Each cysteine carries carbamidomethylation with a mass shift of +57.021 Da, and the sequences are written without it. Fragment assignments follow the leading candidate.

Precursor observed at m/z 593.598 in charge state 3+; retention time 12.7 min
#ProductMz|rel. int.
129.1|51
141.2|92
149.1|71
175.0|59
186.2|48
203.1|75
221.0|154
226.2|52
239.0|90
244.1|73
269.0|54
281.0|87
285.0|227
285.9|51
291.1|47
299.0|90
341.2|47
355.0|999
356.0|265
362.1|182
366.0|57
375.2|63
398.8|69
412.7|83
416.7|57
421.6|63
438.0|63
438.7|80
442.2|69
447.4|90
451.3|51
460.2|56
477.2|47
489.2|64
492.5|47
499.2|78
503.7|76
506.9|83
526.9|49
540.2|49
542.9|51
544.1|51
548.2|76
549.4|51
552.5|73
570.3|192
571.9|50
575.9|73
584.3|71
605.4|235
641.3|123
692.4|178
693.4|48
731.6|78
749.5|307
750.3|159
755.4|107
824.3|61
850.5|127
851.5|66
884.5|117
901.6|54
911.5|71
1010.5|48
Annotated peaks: a2 at 141.2, b3 at 226.2, b4 at 341.2, b12-H2O++ at 506.9, y6 at 548.2, b7 at 570.3, y7 at 605.4, b8 at 641.3, y8 at 692.4, y8 isotope at 693.4, y9 at 749.5, y9 isotope at 750.3, b9 at 755.4, y10 at 850.5, y10 isotope at 851.5, b11-H2O at 911.5
Best match: APGDSAAANSSTGSGADAGSK, very strong
Formula: C68H111N23O33
Intensity explained: 30%
Backbone bonds with an ion: 10 of 20
Protein: Exopolysaccharide production protein YjbE (BK022_15175, A0A1S1P7Y3)
Location: 34-54
Taxon: Methylorubrum extorquens

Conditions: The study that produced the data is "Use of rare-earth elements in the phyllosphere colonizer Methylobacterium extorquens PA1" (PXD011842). The sample is from Methylorubrum extorquens PA1. The sample: strain: PA1; material: bacterial cells. Cleaved with trypsin. Spectra were acquired by HCD fragmentation; the instrument was Orbitrap Fusion. MS2 resolution: low (0.5 m/z tolerance).